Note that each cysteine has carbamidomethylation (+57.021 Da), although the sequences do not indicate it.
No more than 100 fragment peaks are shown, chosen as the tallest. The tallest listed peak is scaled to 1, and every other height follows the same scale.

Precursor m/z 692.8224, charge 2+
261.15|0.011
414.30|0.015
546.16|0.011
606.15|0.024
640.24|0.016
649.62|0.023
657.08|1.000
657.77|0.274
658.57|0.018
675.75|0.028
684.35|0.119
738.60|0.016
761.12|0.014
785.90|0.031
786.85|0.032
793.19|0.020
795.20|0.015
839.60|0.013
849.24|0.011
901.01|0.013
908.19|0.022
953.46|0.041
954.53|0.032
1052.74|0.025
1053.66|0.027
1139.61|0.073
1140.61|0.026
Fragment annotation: b4-18 = 414.30, y8 = 953.46, y9 = 1052.74, y10 = 1139.61, y10 isotope = 1140.61
Best candidate: NMSVNTFDEVTK
Probability correct: 90%
Molecular formula: C58H93N15O22S | Calculated monoisotopic mass: 1383.6340 Da | Bond coverage: 3 of 11 | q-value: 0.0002 | Species: Eubacterium limosum | Order taken from the database: N1-M2, N5-K12

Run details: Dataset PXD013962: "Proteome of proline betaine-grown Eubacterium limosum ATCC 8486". Species: Eubacterium limosum. Protein digestion was performed with trypsin. The spectra were recorded on Orbitrap Fusion. The fragment scans are low resolution (about ±0.5 m/z).